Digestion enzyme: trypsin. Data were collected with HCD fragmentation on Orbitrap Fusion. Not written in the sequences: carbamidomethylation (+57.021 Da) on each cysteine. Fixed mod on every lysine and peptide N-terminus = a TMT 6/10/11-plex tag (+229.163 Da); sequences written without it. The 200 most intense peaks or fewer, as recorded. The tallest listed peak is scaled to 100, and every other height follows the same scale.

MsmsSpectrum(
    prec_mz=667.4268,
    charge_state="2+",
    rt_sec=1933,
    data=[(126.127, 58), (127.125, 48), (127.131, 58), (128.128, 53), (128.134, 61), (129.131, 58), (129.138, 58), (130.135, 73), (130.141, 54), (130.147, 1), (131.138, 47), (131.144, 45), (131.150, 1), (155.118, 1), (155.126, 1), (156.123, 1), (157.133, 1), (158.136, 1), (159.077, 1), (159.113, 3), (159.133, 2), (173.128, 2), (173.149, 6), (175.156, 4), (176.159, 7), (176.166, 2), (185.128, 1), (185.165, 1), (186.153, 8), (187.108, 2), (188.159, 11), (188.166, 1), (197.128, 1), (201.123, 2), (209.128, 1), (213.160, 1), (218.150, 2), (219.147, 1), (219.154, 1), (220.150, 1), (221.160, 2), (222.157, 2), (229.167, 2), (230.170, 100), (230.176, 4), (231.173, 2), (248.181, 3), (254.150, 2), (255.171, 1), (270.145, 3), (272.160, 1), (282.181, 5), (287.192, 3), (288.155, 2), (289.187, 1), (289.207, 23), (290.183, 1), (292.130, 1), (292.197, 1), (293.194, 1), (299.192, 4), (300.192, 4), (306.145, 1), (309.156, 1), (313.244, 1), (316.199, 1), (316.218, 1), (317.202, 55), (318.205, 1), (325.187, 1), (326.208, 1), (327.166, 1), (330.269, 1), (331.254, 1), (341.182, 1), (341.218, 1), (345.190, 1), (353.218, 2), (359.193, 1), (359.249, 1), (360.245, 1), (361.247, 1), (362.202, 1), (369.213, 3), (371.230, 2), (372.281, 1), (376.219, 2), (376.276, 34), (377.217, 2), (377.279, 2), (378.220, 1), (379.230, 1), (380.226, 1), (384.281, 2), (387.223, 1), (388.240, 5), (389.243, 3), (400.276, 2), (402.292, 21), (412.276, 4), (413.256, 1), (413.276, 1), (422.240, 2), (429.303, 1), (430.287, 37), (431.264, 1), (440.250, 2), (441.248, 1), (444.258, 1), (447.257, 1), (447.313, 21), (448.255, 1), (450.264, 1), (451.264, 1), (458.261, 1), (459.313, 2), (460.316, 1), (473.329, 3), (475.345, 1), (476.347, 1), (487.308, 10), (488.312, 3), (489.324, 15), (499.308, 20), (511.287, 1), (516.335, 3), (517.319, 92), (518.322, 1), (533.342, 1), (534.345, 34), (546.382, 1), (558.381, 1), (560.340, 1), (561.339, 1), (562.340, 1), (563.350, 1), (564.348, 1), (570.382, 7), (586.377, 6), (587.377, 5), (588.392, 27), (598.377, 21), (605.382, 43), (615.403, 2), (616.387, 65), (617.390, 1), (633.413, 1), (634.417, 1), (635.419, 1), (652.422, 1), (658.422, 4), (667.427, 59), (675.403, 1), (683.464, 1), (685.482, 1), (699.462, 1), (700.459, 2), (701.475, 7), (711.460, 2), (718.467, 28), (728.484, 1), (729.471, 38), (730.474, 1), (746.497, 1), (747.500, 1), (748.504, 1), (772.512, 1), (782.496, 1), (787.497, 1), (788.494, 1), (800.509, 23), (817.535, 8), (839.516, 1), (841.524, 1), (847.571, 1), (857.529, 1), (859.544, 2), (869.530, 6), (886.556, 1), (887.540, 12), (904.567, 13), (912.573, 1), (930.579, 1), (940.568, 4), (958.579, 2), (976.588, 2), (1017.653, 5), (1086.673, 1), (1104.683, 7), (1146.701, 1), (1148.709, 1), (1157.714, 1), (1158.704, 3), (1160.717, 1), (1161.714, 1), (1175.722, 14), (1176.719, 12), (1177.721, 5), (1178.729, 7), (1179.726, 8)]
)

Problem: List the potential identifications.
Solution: SLSVIASAK [confident, 99%]

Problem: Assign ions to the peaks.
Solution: y1 = 376.28, y2 = 447.31, y3 = 534.35, y4 = 605.38, y5 = 718.47, y6 = 817.54, y7 = 904.57, y8 = 1017.65, b1 = 317.20, b2 = 430.29, b3 = 517.32, b4 = 616.39, b5 = 729.47, b6 = 800.51, b7 = 887.54, b8 = 958.58, y1-NH3 = 359.25, y2-H2O = 429.30, y3-H2O = 516.34, y5-H2O = 700.46, y7-H2O = 886.56, b2-H2O = 412.28, b3-H2O = 499.31, b4-H2O = 598.38, b5-H2O = 711.46, b6-H2O = 782.50, b7-H2O = 869.53, b8-H2O = 940.57, a1 = 289.21, a2 = 402.29, a3 = 489.32, a4 = 588.39, a5 = 701.48, a6 = 772.51, a7 = 859.54, a8 = 930.58, precursor-H2O 2+ = 658.42, precursor 2+ = 667.43, internal IA-CO = 157.13, internal AS = 159.08, internal SV-CO = 159.11, internal LS-CO = 173.13, internal IA = 185.13, internal VI-CO = 185.17, internal SV = 187.11, internal LS = 201.12, internal VI = 213.16, internal IAS-H2O = 254.15, internal IAS = 272.16, internal LSV-H2O = 282.18, internal LSV = 300.19, internal SVIA = 371.23, internal LSVI = 413.28, cleaved tag = 230.17, reporter ion = 126.13, reporter ion = 127.13, reporter ion = 127.13, reporter ion = 128.13, reporter ion = 128.13, reporter ion = 129.13, reporter ion = 129.14, reporter ion = 130.14, reporter ion = 130.14, reporter ion = 130.15, reporter ion = 131.14, reporter ion = 131.14, reporter ion = 131.15, cleaved tag isotope = 231.17, b1 isotope = 318.21, y1 isotope = 377.28, b3 isotope = 518.32, b4 isotope = 617.39, b5 isotope = 730.47

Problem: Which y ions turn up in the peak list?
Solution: y1, y2, y3, y4, y5, y6, y7 and y8.

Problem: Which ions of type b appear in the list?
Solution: b1, b2, b3, b4, b5, b6, b7 and b8.